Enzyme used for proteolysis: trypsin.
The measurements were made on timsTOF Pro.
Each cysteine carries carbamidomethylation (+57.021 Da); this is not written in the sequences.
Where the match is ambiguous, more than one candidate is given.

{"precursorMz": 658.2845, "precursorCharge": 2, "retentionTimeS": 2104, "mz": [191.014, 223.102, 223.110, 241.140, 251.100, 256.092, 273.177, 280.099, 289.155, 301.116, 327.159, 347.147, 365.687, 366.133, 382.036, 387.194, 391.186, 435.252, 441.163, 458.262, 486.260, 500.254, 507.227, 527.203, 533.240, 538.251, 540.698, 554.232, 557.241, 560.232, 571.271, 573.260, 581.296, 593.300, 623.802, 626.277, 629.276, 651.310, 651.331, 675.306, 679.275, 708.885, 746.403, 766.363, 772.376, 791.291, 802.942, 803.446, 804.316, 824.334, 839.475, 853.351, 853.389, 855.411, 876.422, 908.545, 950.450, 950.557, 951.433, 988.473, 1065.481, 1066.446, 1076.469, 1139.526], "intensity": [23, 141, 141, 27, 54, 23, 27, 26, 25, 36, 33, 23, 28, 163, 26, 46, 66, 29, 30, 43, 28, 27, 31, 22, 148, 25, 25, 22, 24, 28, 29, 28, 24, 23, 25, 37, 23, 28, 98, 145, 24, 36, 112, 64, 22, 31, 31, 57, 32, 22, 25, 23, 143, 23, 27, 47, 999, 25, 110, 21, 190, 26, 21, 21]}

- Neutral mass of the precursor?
  (m/z − 1.00728) × 2 = 1314.554 Da.

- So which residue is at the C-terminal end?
  Lysine, K.

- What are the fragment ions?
  223.110 -> a2+, 251.100 -> b2+, 366.133 -> b3+, 391.186 -> y3+, 533.240 -> y9++, 538.251 -> y4+, 651.331 -> y5+, 766.363 -> y6+, 853.389 -> y7+, 950.450 -> y8+, 1065.481 -> y9+

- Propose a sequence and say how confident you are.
  SYDPSDLFDEK (90%)